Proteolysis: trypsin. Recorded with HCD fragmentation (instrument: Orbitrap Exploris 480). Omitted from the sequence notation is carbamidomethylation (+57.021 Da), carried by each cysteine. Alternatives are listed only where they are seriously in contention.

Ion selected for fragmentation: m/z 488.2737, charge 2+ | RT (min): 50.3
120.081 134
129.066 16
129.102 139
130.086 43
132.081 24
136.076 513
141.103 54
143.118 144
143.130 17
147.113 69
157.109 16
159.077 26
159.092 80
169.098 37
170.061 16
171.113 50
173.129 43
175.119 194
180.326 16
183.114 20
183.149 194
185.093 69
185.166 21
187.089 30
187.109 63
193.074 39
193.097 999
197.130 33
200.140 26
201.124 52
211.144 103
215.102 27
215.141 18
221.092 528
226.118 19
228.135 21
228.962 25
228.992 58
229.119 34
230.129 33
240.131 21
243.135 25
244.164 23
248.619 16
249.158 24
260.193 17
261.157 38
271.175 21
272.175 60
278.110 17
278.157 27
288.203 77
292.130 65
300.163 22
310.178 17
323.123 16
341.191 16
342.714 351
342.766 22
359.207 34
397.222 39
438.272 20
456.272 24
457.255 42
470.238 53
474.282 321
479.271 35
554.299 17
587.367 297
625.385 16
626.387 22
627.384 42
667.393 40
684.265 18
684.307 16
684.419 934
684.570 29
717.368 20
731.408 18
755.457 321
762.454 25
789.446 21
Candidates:
1. GYAPLWIR, probability 99%
Calculated monoisotopic mass: 974.5338 Da; Precursor mass error: -1.0 ppm; Matched intensity: 72%; Cleavages seen: 6 of 7; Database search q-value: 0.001
Assigned peaks: 175.119 [y1]; 288.203 [y2]; 474.282 [y3]; 587.367 [y4]; 684.419 [y5]; 342.714 [y5++]; 755.457 [y6]; 221.092 [b2]; 292.130 [b3]; 157.109 [y1-H2O]; 271.175 [y2-NH3]; 456.272 [y3-H2O]; 457.255 [y3-NH3]; 667.393 [y5-NH3]; 193.097 [a2]; 479.271 [prec-H2O++]; 141.103 [int(AP-CO)]; 169.098 [int(AP)]; 183.149 [int(PL-CO)]; 211.144 [int(PL)]; 397.222 [int(PLW)]; 136.076 [imm. Y]; 159.092 [imm. W]